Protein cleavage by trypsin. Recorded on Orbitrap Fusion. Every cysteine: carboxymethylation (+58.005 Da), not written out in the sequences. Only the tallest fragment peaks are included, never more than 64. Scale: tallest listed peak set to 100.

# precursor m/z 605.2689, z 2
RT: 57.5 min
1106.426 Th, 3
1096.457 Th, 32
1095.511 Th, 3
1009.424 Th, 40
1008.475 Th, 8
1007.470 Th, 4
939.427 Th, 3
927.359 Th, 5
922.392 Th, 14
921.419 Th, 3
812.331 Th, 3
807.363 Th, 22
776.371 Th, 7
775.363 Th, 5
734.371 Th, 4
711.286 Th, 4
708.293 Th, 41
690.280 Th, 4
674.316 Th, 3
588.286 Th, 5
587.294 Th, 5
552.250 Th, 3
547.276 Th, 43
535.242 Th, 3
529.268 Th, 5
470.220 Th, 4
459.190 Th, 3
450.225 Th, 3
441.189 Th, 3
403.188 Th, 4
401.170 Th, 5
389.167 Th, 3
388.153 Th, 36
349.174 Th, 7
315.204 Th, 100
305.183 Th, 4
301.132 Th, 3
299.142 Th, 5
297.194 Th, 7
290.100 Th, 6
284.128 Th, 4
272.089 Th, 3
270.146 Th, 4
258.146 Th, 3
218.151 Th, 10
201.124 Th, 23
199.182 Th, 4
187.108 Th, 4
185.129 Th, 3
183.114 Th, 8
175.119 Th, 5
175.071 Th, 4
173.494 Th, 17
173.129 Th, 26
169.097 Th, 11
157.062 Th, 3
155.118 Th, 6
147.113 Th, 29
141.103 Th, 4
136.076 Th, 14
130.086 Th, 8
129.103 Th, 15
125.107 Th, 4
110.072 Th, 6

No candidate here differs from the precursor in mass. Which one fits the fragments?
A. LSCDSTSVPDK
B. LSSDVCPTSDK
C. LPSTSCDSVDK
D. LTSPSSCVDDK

B (LSSDVCPTSDK).

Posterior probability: 0.99
Peak assignments: 547.276: y5 | 708.293: y6 | 1009.424: y9 | 1096.457: y10 | 147.113: y1 | 173.129: a2 | 201.124: b2 | 807.363: y7 | 129.103: y1-18 | 922.392: y8 | 130.086: y1-17 | 183.114: b2-18 | 349.174: y3 | 290.100: internal SSD | 401.170: internal PTSD | 529.268: y5-18 | 270.146: b3-18 | 690.280: y6-18 | 403.188: b4 | 175.071: internal SS | 272.089: internal SSD-18 | 389.167: internal SSDV | 450.225: y4 | 157.062: internal SS-18